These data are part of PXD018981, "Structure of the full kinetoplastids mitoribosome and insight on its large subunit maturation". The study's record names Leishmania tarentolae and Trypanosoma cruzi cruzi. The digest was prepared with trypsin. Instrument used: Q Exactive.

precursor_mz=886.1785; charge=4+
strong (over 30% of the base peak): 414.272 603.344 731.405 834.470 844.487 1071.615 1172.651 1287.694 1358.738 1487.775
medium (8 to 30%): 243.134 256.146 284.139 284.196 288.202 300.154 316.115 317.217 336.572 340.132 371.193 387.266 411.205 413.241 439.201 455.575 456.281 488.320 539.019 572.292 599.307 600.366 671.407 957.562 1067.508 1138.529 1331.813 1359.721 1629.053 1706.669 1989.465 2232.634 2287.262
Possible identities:
* C[+39.9949]PVVFRGPNGASAGVGAQHSQC[+57.0215]FGPWYASVPGLK (40%)
Fragment ions: y3+ 317.217, b3+ 340.132, a4+ 411.205, y4+ 414.272, b4+ 439.201, y6+ 600.366, y7+ 671.407, y8+ 834.470, b10+ 1067.508